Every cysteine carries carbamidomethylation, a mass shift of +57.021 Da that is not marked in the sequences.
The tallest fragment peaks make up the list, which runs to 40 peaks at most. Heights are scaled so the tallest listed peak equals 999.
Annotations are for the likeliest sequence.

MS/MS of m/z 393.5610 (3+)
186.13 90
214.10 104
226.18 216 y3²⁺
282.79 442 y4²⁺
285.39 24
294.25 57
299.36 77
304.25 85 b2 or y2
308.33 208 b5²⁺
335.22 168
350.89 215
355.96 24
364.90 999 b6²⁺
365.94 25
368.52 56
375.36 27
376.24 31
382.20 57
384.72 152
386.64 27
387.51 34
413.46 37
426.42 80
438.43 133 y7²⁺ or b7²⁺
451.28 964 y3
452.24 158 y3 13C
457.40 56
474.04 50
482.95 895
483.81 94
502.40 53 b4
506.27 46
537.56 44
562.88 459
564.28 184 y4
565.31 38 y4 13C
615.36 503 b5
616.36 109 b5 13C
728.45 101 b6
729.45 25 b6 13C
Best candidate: FRPTLIFER, 0.99
Mods: none | Intensity explained: 59% | Backbone bonds with an ion: 3 of 8 | Protein: (S)-3-amino-2-methylpropionate transaminase (CGI_10025808, K1QXS3) | Protein positions: 416-424 | Measured neutral mass: 1177.661 Da | Order taken from the database: F1-T4, F7-R9

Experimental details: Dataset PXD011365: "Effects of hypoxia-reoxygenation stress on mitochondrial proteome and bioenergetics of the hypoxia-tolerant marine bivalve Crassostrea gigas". organism=Magallana gigas. Conditions of this sample: material: gill mitochondria; extract: phosphoprotein-enriched mitochondrial proteins. The digesting enzyme was trypsin. Low-resolution MS/MS; allow 0.5 m/z on fragment masses.